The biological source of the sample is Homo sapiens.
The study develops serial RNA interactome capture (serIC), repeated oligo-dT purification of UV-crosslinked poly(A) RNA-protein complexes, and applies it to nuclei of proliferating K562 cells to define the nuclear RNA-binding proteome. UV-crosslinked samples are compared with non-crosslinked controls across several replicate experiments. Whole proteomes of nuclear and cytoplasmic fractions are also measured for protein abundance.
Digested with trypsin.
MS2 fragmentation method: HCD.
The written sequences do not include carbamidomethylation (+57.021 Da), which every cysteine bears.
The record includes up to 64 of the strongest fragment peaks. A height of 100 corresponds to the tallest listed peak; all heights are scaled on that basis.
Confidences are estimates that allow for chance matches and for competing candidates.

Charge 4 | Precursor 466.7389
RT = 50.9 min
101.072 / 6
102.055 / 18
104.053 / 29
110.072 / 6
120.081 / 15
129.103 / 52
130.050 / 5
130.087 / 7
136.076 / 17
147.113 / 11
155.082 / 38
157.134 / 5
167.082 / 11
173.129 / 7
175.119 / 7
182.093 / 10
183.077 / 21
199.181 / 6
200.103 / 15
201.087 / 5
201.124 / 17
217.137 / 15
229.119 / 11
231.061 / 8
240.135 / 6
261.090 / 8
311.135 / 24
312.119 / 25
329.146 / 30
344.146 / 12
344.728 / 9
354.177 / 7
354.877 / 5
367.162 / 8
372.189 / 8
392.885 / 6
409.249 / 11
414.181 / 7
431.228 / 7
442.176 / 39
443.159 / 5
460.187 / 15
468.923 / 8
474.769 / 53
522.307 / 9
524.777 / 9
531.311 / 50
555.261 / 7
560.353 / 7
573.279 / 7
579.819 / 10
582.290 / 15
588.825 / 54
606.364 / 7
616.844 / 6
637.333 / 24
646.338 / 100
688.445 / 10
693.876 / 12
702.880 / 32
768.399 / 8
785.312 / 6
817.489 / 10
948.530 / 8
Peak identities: 101.072 (a1) | 102.055 (imm(E)) | 104.053 (imm(M)) | 129.103 (y1-H2O) | 130.087 (y1-NH3) | 147.113 (y1) | 182.093 (b2-H2O) | 183.077 (b2-NH3) | 200.103 (b2) | 201.087 (int. AE) | 201.124 (int. LD-CO) | 229.119 (int. LD) | 231.061 (int. DD) | 261.090 (int. EM) | 311.135 (b3-H2O) | 312.119 (b3-NH3) | 329.146 (b3) | 344.146 (int. LDD) | 344.728 (y5++) | 392.885 (y9+++) | 409.249 (y6++) | 431.228 (y10+++) | 442.176 (b4-H2O) | 443.159 (b4-NH3) | 460.187 (b4) | 468.923 (y11+++) | 474.769 (y7++) | 522.307 (y8-H2O++) | 531.311 (y8++) | 555.261 (b5-H2O) | 560.353 (y4) | 579.819 (y9-H2O++) | 588.825 (y9++) | 637.333 (y10-H2O++) | 646.338 (y10++) | 688.445 (y5) | 693.876 (y11-H2O++) | 702.880 (y11++) | 768.399 (y12++) | 785.312 (b7-H2O) | 817.489 (y6) | 948.530 (y7)
Putative IDs:
  QAEMLDDLMEKRKEK [99%]
Matched intensity: 79%
Bonds covered: 11 of 14
Precursor neutral mass: 1862.926 Da
Order not fixed by the main ion series: Q1-A2, R12-E14